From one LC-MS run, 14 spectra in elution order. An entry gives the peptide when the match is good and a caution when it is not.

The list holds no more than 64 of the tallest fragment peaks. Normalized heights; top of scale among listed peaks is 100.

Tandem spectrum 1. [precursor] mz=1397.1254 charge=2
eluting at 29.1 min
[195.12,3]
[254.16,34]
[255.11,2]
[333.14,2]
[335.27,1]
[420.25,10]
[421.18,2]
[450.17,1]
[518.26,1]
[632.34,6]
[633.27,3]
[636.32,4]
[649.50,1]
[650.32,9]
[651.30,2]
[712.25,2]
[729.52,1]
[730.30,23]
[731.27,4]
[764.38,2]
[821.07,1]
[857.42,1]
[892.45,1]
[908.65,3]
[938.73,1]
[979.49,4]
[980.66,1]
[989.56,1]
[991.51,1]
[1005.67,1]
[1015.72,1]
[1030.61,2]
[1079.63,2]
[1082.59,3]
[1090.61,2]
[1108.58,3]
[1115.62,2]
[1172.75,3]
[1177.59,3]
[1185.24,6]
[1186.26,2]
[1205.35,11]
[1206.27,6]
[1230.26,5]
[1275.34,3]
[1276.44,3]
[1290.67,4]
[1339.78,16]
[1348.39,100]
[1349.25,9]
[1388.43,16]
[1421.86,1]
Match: not identified

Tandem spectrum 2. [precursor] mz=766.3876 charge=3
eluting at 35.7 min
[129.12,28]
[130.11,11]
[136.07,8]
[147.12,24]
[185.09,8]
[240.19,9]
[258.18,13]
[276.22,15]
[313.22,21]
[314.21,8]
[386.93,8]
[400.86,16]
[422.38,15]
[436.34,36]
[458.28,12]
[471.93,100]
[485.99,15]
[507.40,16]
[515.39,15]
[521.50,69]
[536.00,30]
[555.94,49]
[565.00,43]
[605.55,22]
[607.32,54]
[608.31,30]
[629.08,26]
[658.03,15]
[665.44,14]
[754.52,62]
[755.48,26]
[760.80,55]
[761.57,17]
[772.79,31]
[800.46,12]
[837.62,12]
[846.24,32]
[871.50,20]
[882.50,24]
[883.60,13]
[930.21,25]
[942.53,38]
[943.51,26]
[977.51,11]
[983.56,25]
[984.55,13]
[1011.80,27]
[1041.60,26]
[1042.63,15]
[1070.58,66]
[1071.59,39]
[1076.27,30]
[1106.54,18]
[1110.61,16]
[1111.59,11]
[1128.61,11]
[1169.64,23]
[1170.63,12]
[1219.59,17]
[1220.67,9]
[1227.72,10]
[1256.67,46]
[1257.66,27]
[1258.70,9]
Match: no confident match

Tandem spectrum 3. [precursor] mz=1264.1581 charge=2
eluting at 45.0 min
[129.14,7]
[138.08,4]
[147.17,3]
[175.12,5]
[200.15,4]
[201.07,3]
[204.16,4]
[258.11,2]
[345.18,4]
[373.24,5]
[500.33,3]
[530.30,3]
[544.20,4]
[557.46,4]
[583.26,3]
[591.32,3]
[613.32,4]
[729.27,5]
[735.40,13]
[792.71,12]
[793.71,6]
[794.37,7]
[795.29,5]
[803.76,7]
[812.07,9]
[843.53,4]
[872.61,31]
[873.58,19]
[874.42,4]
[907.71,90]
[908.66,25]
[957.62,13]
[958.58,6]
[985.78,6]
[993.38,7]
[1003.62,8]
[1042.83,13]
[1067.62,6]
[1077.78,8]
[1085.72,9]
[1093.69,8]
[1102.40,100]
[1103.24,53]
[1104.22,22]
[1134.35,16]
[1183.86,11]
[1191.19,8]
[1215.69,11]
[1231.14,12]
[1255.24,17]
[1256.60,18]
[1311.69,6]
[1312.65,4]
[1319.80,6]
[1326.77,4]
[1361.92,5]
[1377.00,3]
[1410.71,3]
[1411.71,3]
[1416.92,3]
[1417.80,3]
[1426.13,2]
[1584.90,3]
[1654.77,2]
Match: AQQDTGKPTQKQPMDPALSMLIK via the M+1 peak - 95%
Assignments: y1-H2O at 129.14, y1 at 147.17, b2 at 200.15, y3 at 373.24, b5 at 544.20, b6-H2O at 583.26, y5 at 591.32, b7 at 729.27, y8 at 872.61, y8 M+1 at 873.58, y19^2 at 1042.83, b21^2 at 1134.35, b11 at 1183.86, y11 at 1215.69, b12 at 1311.69, b12 M+1 at 1312.65, y12-NH3 at 1326.77, b15 at 1654.77

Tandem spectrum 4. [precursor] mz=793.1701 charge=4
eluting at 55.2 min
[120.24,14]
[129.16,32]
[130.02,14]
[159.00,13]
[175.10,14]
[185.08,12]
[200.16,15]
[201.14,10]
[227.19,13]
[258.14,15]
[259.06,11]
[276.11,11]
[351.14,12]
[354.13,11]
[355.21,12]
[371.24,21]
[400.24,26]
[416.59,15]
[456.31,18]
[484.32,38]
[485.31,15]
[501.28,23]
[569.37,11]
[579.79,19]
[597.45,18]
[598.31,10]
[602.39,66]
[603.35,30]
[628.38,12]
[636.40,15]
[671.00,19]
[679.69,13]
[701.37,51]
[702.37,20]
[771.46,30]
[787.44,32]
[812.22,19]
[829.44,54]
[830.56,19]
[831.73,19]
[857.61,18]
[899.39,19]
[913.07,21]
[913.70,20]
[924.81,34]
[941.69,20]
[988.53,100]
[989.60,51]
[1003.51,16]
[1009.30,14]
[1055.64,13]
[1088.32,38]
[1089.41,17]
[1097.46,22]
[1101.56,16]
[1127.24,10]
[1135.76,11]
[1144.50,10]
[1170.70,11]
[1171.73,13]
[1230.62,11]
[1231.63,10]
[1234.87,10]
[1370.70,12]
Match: AKEIESEEQNLVTKGPAPLGTFQVTTPQR via the M+1 peak - 98%
Assignments: y1 at 175.10, b2 at 200.16, y3 at 400.24, y4 at 501.28, b10^2 at 579.79, y5 at 602.39, y5 M+1 at 603.35, b11^2 at 636.40, y6 at 701.37, y6 M+1 at 702.37, b7 at 787.44, y7 at 829.44, y7 M+1 at 830.56, b8-NH3 at 899.39, b17^2 at 913.07, b21-H2O^2 at 1088.32, y21^2 at 1127.24, b22^2 at 1170.70, y11-NH3 at 1230.62, y11-NH3 M+1 at 1231.63, b23^2 at 1234.87, b12 at 1370.70

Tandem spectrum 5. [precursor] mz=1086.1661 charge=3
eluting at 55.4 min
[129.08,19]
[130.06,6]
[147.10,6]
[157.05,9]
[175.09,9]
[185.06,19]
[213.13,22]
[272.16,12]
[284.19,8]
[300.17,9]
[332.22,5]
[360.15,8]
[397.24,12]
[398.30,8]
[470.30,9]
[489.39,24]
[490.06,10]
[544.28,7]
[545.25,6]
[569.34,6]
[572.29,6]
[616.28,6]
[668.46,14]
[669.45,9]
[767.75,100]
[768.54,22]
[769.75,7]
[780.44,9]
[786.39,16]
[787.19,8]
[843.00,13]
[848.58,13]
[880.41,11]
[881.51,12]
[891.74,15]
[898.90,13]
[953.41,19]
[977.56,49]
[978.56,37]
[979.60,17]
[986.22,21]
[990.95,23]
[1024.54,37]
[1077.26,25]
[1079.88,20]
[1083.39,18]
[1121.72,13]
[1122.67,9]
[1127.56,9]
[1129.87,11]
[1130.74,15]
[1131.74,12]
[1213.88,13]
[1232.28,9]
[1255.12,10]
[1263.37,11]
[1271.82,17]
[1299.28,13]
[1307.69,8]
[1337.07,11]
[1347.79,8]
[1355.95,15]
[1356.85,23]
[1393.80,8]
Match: CQDYIVADPSPDFPDQQQCKPPDVVGHTR via the M+1 peak - 55%
Assignments: y1-H2O at 157.05, y1 at 175.09, y4 at 470.30, y9^2 at 489.39, y5 at 569.34, y6 at 668.46, y8 at 880.41, y9 at 977.56, y9 M+1 at 978.56, b18^2 at 1024.54, p-H2O^3 at 1079.88, y22^2 at 1232.28, b25^2 at 1393.80

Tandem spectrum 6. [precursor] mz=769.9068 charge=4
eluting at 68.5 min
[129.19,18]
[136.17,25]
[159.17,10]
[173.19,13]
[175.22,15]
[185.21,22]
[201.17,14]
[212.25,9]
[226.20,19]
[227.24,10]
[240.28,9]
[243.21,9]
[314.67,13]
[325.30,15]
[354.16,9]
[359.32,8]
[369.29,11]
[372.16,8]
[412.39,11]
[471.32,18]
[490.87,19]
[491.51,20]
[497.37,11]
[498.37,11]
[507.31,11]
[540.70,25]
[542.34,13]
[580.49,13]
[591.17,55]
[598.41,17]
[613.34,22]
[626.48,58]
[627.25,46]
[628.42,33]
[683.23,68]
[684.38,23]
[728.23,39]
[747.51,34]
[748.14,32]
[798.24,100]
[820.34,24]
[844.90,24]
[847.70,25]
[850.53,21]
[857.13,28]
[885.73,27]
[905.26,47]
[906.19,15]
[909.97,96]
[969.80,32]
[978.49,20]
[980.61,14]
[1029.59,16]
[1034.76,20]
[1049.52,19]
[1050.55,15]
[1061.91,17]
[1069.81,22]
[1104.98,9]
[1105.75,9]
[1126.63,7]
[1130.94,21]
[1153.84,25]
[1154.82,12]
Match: ATPQVSSVPAAEEDVTEIATVPGVPTRTPR via the M+1 peak - 99%
Assignments: b2 at 173.19, y1 at 175.22, y9^2 at 490.87, b5 at 497.37, y11^2 at 591.17, y5-NH3 at 613.34, y12^2 at 626.48, y13^2 at 683.23, y14^2 at 747.51, y15^2 at 798.24, y16^2 or b17-H2O^2 at 847.70, b9-NH3 at 850.53, y17^2 at 905.26, y18^2 at 969.80, y9 at 980.61, y20^2 at 1069.81, y21^2 at 1104.98, y22^2 at 1153.84

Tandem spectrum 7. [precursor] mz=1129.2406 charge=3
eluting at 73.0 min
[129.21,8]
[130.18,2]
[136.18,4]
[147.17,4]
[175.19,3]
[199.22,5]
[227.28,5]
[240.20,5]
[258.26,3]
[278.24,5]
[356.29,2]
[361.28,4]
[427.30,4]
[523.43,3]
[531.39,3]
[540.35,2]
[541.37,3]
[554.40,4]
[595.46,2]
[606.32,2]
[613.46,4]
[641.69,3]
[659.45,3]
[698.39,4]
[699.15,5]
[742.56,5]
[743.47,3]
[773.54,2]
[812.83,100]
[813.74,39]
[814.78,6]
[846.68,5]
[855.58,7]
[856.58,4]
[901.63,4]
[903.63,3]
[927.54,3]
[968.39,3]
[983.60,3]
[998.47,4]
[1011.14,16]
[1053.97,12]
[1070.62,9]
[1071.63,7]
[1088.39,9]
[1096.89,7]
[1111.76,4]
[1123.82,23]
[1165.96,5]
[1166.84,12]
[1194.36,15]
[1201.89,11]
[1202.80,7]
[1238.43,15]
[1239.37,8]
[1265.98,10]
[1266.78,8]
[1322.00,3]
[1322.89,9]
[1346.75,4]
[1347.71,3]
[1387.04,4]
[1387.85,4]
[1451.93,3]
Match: LLEKEEIQAGVAVAN(deam)EKGDEEQTMLQAVWR - 55%; or LLEKEEIQAGVAVANEKGDEEQTMLQAVWR via the M+1 peak - 20%; or LLEKEEIQAGVAVANEKGDEEQ(deam)TMLQAVWR - 10%
Deamidation and a 13C precursor both add about 1 Da.
Assignments (best match): y1 at 175.19, a2 at 199.22, b2 at 227.28, b3 at 356.29, y2 at 361.28, y4 at 531.39, b5 at 613.46, y5 at 659.45, b6 at 742.56, b6 M+1 at 743.47, b7 at 855.58, b7 M+1 at 856.58, b8 at 983.60, b19^2 at 998.47, y27^3 at 1011.14, y28^3 or b20-H2O^2 at 1053.97, y19^2 at 1088.39, b10 at 1111.76, y21^2 at 1166.84, y22^2 at 1201.89, y23^2 at 1265.98, y24^2 at 1322.89

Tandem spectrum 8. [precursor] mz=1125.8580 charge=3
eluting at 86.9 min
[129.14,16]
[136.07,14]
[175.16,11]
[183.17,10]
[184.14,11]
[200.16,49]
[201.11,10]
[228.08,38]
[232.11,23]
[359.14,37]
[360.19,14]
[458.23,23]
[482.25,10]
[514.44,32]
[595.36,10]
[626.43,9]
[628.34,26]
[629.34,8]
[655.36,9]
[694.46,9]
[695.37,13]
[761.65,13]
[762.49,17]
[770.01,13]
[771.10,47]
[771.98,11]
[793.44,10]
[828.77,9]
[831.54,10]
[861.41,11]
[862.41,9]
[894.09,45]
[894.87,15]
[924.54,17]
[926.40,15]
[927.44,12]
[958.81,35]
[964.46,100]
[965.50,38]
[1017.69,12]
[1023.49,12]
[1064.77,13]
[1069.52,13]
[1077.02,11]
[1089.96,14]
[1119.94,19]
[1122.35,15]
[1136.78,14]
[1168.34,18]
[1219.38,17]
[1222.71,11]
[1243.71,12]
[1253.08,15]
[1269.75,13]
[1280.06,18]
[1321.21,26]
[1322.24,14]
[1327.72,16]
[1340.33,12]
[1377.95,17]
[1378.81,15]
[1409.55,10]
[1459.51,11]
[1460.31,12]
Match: NIMVYNCTTGSTN(deam)PFHWGEVEYHVISTFK - 35%; or NIMVYNCTTGSTNPFHWGEVEYHVISTFK via the M+1 peak - 20%
Deamidation and a 13C precursor both add about 1 Da.
Assignments (best match): y1-H2O at 129.14, imm. Y at 136.07, a2 at 200.16, b2 at 228.08, b3 at 359.14, b4 at 458.23, y4 at 482.25, y5 at 595.36, y6 at 694.46, y7 at 831.54, b9-NH3 at 1023.49, p-H2O^3 at 1119.94, y21^2 at 1219.38, y10 at 1222.71, y22^2 at 1269.75, y23^2 at 1321.21, y24^2 at 1377.95, y25^2 at 1459.51

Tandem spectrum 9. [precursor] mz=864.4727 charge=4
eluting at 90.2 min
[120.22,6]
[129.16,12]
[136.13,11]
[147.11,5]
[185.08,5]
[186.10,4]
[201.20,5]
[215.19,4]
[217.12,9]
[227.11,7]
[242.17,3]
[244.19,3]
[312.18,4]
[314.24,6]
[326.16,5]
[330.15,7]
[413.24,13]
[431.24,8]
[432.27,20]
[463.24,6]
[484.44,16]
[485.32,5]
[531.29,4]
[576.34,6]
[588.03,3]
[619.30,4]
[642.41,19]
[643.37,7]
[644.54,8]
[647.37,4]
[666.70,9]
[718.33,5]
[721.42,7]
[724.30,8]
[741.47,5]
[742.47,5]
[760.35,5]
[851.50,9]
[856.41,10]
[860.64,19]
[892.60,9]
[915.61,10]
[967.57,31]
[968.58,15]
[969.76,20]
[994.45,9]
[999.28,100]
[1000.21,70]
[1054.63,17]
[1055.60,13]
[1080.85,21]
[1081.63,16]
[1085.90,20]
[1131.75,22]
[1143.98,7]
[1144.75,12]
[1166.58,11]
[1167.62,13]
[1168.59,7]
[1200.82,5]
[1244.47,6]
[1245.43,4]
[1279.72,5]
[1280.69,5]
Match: LKTGQFCLPVSLEKPPQAYSVLSPEVPLPGMK via the M+1 peak - 90%
Assignments: imm. F at 120.22, y1-H2O at 129.16, imm. Y at 136.13, y1 at 147.11, b2 at 242.17, b3-NH3 at 326.16, y4 at 432.27, y9^2 at 484.44, b11^2 at 588.03, y6 at 642.41, y6 M+1 at 643.37, b12^2 at 644.54, y7 at 741.47, b7-H2O at 760.35, y9 at 967.57, y9 M+1 at 968.58, b18^2 at 969.76, y10 at 1054.63, y10 M+1 at 1055.60, y21-H2O^2 at 1131.75, y11 at 1167.62, y11 M+1 at 1168.59, b22^2 at 1200.82, b23^2 at 1244.47

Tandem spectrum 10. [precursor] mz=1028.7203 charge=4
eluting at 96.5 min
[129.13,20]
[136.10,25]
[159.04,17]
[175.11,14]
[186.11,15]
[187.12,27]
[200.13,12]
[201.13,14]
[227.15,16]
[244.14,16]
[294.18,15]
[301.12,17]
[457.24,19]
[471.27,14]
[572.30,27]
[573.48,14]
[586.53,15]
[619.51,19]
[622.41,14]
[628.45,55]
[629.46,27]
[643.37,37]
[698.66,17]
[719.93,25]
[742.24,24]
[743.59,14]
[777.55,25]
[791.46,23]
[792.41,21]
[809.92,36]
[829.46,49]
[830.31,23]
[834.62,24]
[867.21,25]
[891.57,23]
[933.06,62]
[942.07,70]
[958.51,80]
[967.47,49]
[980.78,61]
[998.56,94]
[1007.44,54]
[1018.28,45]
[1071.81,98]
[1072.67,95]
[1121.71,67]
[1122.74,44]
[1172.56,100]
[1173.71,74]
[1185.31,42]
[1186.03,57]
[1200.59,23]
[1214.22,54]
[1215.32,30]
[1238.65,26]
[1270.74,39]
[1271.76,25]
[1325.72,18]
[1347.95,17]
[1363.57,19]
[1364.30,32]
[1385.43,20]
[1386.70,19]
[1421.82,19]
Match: not identified

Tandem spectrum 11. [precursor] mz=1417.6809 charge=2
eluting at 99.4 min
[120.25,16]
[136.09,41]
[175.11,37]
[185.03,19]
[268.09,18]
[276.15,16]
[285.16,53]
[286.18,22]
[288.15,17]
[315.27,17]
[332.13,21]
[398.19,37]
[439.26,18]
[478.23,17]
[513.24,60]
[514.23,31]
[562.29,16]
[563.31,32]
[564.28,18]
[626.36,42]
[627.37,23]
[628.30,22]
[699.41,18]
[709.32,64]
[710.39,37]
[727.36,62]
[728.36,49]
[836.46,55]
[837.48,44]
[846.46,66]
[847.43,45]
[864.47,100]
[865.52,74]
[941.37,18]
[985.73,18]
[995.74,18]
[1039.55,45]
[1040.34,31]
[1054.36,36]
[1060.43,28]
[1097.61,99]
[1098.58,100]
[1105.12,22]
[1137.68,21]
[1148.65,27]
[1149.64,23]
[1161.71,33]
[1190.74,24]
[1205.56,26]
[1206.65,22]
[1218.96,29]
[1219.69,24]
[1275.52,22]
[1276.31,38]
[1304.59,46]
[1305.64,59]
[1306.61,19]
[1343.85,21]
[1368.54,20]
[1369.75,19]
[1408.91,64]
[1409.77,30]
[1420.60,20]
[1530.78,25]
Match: FHLDLTHPVEDGIFDSGNFEQ(deam)FLR - 50%; or FHLDLTHPVEDGIFDSGN(deam)FEQFLR - 25%
Positional isomers that this scan does not fully resolve.
Assignments (best match): y1 at 175.11, b2-NH3 at 268.09, b2 at 285.16, y2 at 288.15, b3 at 398.19, b4 at 513.24, y4 at 564.28, b5 at 626.36, b5 M+1 at 627.37, a6 at 699.41, b6-H2O at 709.32, b6-H2O M+1 at 710.39, b6 at 727.36, a7 at 836.46, b7-H2O at 846.46, b7-H2O M+1 at 847.43, b7 at 864.47, y18^2 at 1054.36, b9 at 1060.43, y9 at 1098.58, y19^2 at 1105.12, y20^2 at 1161.71, y22^2 at 1275.52, b11 at 1304.59, p-H2O^2 at 1408.91, y13 at 1530.78

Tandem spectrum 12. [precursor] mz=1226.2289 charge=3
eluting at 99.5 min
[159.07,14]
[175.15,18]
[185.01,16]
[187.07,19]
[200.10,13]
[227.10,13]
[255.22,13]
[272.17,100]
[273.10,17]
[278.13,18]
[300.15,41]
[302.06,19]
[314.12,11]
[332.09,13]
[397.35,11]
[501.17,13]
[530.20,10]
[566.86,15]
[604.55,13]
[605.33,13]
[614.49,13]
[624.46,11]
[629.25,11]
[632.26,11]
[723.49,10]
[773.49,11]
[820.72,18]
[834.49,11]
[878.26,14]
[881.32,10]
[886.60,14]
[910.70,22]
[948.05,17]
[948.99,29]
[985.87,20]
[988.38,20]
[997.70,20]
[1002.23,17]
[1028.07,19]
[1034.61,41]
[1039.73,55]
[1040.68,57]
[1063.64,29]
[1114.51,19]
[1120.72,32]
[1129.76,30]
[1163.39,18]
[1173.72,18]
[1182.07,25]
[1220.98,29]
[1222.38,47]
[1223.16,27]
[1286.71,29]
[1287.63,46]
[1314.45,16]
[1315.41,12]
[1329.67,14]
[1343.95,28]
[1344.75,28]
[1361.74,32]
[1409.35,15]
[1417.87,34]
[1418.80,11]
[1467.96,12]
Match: WILDTDVFNEWMNEEDYEVDENRKPVSFR via the M+1 peak - 60%; or WILDTDVFN(deam)EWMNEEDYEVDENRKPVSFR - 10%; or WILDTDVFNEWMNEEDYEVDEN(deam)RKPVSFR - 5%; or WILDTDVFNEWMN(deam)EEDYEVDENRKPVSFR - 5%
Assignments (best match): imm. W at 159.07, y1 at 175.15, a2 at 272.17, b2 at 300.15, y9^2 at 566.86, y5 at 605.33, y10^2 at 624.46, b5 at 629.25, y17^2 at 1063.64, y9-H2O at 1114.51, y19^2 at 1222.38, y20^2 at 1286.71, y11-NH3 at 1329.67, y21^2 at 1343.95

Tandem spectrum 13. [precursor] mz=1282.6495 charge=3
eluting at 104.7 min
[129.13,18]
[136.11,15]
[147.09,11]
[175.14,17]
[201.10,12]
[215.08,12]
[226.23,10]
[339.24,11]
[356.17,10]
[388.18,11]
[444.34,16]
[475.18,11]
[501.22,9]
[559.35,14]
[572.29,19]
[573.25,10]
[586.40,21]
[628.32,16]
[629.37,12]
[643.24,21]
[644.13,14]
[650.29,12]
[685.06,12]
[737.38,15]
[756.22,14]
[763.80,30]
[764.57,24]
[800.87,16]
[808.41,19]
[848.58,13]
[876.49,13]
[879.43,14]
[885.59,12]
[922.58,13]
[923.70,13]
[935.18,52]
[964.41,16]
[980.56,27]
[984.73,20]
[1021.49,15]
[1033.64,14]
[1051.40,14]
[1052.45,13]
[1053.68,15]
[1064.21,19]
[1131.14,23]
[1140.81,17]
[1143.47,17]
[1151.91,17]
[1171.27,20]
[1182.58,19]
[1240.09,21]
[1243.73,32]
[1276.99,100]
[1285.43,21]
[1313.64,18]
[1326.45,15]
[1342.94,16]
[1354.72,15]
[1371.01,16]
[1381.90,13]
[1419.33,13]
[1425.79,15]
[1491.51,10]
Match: KLNGPNQLMSLQQFVYDVQDQLNPLASEDDLRR via the M+1 peak - 65%; or KLNGPNQLMSLQQ(deam)FVYDVQDQLNPLASEDDLRR - 5%; or KLNGPNQLMSLQ(deam)QFVYDVQDQLNPLASEDDLRR - 5%
Deamidation and a 13C precursor both add about 1 Da.
Assignments (best match): imm. Y at 136.11, y1 at 175.14, b3 at 356.17, y3 at 444.34, y4 at 559.35, y10^2 at 586.40, y11^2 at 643.24, y13^2 at 763.80, y16^2 at 935.18, y10 at 1171.27, y11 at 1285.43, y23^2 at 1381.90

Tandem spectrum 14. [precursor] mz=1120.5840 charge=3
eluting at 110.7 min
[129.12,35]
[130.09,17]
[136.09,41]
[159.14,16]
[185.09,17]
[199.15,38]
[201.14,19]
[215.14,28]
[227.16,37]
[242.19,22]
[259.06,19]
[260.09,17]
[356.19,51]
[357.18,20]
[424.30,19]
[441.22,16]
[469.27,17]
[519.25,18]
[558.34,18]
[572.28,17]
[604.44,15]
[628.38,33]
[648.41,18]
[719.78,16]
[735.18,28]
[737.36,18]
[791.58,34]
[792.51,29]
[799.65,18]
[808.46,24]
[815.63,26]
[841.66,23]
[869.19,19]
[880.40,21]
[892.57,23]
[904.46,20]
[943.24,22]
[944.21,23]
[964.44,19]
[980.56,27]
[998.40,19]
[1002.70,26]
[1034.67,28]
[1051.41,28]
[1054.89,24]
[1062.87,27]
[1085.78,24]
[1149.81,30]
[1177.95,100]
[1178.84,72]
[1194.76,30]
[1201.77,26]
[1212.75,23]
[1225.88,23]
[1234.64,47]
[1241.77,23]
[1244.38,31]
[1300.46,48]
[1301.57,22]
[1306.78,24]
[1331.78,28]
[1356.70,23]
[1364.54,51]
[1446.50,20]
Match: LLEIYEMLGEEEDIVNPSN(deam)ELIKEGQILK - 35%; or LLEIYEMLGEEEDIVN(deam)PSNELIKEGQILK - 30%; or LLEIYEMLGEEEDIVNPSNELIKEGQILK via the M+1 peak - 15%
Assignments (best match): y1-H2O at 129.12, imm. Y at 136.09, a2 at 199.15, b2 at 227.16, y2-H2O at 242.19, b3 at 356.19, b4 at 469.27, y5 at 558.34, a5 at 604.44, y7 at 815.63, b7 at 892.57, y20^2 at 1149.81, y21^2 at 1177.95, y22-H2O^2 at 1225.88, y22^2 at 1234.64, y23^2 at 1300.46, y24^2 at 1364.54, y25^2 at 1446.50

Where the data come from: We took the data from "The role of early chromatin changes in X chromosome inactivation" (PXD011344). Sampled organism(s): Mus musculus. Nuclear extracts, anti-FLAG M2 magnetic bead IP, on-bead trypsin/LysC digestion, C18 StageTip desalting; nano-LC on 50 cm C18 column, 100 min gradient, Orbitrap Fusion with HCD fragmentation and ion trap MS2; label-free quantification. Sample conditions: strain: TX1072 female embryonic stem cell line or derived clone; material: embryonic stem cell nuclear extract; extract: anti-FLAG immunoprecipitation, on-bead digest. The proteins were cleaved with trypsin. Tandem mass spectra were obtained on Orbitrap Fusion by means of HCD fragmentation. The fragment scans are low resolution (about ±0.5 m/z).